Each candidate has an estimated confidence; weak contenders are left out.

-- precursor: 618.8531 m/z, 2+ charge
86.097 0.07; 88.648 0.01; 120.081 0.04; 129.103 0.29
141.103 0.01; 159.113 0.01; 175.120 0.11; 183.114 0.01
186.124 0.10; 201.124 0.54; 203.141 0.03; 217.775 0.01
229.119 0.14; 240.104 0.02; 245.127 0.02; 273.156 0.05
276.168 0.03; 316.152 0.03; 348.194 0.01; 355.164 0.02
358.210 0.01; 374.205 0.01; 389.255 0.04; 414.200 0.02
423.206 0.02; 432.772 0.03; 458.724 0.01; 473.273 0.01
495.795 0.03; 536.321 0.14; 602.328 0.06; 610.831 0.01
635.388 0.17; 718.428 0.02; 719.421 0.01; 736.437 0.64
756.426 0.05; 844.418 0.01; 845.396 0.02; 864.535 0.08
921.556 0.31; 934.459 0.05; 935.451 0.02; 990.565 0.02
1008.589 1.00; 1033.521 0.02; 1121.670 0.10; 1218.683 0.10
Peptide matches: {"DISGKTVFITR": "confident, 99%"}
Formula: C55H93N15O17; Precursor mass error: +3.4 ppm; Explained intensity: 82%; From protein: Coiled-coil and C2 domain-containing protein 2A (CC2D2A, Q9P2K1); Position in protein: 1292-1302; Taxon: Homo sapiens; Order not fixed by the main ion series: none
Assignments:
175.120,y1
276.168,y2
389.255,y3
536.321,y4
635.388,y5
736.437,y6
864.535,y7
432.772,y7^2
921.556,y8
1008.589,y9
1121.670,y10
229.119,b2
316.152,b3
718.428,y6-H2O
719.421,y6-NH3
990.565,y9-H2O
495.795,y9-H2O^2
355.164,b4-H2O
201.124,a2
186.124,internal-GK
273.156,internal-SGK
348.194,internal-TVF
374.205,internal-SGKT
86.097,imm L/I
120.081,imm F

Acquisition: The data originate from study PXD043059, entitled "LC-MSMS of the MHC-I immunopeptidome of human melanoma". The biological source of the sample is Homo sapiens. The sample: extract: MHC class I immunoprecipitated peptides. Note that the peptides were measured with no protease digestion. Instrument for these spectra: orbitrap.